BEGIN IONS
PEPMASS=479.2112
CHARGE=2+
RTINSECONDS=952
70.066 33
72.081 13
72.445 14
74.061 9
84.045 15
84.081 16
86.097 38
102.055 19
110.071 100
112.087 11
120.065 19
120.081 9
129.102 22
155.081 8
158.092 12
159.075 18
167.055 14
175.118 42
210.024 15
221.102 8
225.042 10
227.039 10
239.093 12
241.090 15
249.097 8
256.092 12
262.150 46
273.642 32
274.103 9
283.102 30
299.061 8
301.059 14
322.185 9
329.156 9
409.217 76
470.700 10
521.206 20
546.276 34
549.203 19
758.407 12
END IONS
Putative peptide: (pyro)-QGNEHFSR - near certain, 99%
Share of listed intensity explained: 58%
Source protein: Uncharacterized protein (NITMOv2_1320, A0A0K2G9X2)
Residues: 14-21
Species: Nitrospira moscoviensis
Residues whose order the peaks leave open: Q1-N3
Peak assignments: y1 (175.118) | y2 (262.150) | y3 (409.217) | y4 (546.276) | y4++ (273.642) | b3 (283.102) | b5 (549.203) | y1-NH3 (158.092) | y5-H2O++ (329.156) | a1 (84.045) | a5 (521.206) | prec-NH3++ (470.700) | immonium E (102.055) | immonium H (110.071) | immonium R-NH3 (112.087) | immonium F (120.081)

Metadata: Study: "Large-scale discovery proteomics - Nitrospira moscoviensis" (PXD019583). The sample analysed here came from Nitrospira moscoviensis. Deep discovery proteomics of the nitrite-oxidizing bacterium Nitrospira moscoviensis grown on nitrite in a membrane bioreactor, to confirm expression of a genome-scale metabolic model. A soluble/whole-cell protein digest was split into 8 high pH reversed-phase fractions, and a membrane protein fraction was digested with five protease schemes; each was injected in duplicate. Conditions of this sample: run type: fraction series; strain: M-1; genome: NZ_CP011801.1; material: cells; medium: NOB mineral salts medium with nitrite; setting: membrane bioreactor, steady state; extract: soluble protein fraction, high pH reversed-phase fractionated; fraction: high pH fraction 2. Enzyme used for proteolysis: trypsin. Instrument = Q Exactive.